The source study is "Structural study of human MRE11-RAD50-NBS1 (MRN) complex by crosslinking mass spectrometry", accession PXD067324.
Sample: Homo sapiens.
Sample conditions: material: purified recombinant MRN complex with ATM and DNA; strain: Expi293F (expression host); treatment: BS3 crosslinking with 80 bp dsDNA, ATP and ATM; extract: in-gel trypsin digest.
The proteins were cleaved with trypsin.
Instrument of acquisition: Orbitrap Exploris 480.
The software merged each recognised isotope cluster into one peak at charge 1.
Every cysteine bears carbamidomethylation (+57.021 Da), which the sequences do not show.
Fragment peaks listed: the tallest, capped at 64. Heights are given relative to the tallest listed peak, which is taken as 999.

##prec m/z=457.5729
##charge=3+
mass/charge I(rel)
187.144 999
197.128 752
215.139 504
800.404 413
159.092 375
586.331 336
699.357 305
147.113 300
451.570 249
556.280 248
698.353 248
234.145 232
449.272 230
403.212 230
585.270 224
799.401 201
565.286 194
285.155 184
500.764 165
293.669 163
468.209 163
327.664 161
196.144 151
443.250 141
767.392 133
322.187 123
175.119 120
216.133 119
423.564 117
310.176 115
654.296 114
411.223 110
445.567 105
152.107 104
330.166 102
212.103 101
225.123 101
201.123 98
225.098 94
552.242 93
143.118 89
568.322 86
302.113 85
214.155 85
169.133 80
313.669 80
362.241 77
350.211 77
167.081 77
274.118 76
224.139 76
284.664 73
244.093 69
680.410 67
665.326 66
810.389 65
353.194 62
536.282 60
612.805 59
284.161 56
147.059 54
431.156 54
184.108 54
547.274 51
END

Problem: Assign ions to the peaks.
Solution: y1 +K 147.113 | y2 +S 234.145 | y3 +K 362.241 | y4 +S 449.272 | y5 +H 586.331 | y5++ 293.669 | y6++ +L 350.211 | y7++ +W 443.250 | y8++ +D 500.764 | y9++ +E 565.286 | b10++ 612.805 | y2-H2O 216.133 | y5-H2O 568.322 | y5-H2O++ 284.664 | y5-NH3++ 285.155 | y9-H2O++ 556.280 | b2-H2O 224.139 | b2-NH3 225.123 | b4-H2O 468.209 | a2 214.155 | p-H2O+++ 451.570 | int HSK 353.194 | int EDW 431.156 | immonium W 159.092

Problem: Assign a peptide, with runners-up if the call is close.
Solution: QLEDWLHSKSK (prob. 99%)